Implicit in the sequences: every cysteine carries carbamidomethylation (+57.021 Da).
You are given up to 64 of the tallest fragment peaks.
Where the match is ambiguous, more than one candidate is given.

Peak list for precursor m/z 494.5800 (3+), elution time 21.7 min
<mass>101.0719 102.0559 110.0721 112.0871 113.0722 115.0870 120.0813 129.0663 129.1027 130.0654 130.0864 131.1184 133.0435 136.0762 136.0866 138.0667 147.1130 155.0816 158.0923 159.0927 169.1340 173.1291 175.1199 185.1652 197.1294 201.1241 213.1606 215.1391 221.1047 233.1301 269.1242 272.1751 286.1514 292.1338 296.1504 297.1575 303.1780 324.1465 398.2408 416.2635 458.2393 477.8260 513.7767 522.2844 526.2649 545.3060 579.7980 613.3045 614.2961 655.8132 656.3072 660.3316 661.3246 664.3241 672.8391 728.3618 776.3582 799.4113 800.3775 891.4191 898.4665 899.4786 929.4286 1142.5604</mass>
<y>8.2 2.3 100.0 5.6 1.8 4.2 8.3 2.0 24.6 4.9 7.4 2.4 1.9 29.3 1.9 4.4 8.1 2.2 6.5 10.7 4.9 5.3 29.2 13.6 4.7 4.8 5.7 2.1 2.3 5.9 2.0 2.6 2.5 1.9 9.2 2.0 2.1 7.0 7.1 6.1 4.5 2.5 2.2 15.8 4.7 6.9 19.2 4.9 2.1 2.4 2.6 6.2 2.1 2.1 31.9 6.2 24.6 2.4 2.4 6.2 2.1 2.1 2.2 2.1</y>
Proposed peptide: HWDQVRDEIQR (confidence 99%)
Mods: none
Chemical formula: C63H96N22O20
Calculated monoisotopic mass: 1480.7171 Da
Bond coverage: 8 of 10
Stretches of unproven order: Q4-R6
Assigned peaks: y1 +R (175.1199), y2 +Q (303.1780), y3 +I (416.2635), y4 +E (545.3060), y5 +D (660.3316), y8^2 +QVR (522.2844), y9^2 +D (579.7980), y10^2 +W (672.8391), b2 +HW (324.1465), y1-NH3 (158.0923), y2-NH3 (286.1514), y6-NH3 (799.4113), y8-NH3^2 (513.7767), y10-NH3^2 (664.3241), a2 (296.1504), imm. Q (101.0719), imm. E (102.0559), imm. H (110.0721), imm. R-NH3 (112.0871), imm. W (159.0927)

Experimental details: Origin (species): Homo sapiens. For digestion, trypsin was used. Fragmentation used: HCD.